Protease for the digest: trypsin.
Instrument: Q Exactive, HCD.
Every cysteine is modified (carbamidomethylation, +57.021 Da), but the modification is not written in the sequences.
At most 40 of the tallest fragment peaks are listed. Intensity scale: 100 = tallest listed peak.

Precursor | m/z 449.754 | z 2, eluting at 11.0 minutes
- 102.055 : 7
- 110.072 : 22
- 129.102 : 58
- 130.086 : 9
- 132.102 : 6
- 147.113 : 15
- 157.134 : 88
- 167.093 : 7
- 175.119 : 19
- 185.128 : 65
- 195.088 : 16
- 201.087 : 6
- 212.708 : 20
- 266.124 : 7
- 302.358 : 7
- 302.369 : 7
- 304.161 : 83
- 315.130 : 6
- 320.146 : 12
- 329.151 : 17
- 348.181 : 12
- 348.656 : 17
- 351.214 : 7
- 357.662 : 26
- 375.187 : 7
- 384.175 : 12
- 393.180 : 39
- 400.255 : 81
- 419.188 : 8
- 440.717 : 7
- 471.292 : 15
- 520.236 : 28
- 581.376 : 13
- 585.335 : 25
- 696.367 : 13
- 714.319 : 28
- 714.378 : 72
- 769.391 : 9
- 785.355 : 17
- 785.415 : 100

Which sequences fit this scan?
  IAQ[Deamidated]NAPGVK (firm)

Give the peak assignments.
129.102 y1-H2O, 130.086 y1-NH3, 147.113 y1, 157.134 a2, 185.128 b2, 201.087 int(AQ[Deamidated]), 315.130 int(AQ[Deamidated]N), 400.255 y4, 471.292 y5, 585.335 y6, 714.378 y7, 785.415 y8

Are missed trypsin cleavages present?
Count: 0.